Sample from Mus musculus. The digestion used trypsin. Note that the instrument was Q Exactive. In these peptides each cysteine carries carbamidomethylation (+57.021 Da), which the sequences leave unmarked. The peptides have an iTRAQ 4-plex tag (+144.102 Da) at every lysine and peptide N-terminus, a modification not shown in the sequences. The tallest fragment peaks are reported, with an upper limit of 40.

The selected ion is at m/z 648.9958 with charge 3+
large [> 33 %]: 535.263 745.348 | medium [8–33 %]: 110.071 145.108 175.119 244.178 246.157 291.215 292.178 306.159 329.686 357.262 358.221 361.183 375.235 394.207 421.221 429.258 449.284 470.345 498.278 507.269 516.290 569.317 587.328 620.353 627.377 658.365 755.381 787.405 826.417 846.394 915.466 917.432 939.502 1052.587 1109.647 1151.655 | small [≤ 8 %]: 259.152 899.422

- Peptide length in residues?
  20 amino acid residues.

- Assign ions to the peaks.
  - y1 +R, 175.119
- y3 +GE, 361.183
- y7, 745.348
- y8 +T, 846.394
- y9 +A, 917.432
- b3 +AAA, 358.221
- b4 +A, 429.258
- b5 +S, 516.290
- b6 +A, 587.328
- b7 +A, 658.365
- b8 +E, 787.405
- b10 +AG, 915.466
- y9-H2O, 899.422
- y11-H2O^2, 535.263
- b5-H2O, 498.278
- b6-H2O, 569.317
- cleaved tag, 145.108

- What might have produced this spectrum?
  AAAASAAEAGIATPGTEGER
Reliability: very high, 99%
Alternative assignments: none found

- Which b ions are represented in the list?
  b3, b4, b5, b6, b7, b8 and b10.

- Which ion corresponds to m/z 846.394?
  m/z: 846.394 | Ion: y8 | Description: the last 8 residues (TPGTEGER), charge 1+

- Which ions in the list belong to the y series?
  y1, y3, y7, y8 and y9.

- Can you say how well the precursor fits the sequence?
  The mass error is -0.8 ppm, as the calculated m/z is 648.9963.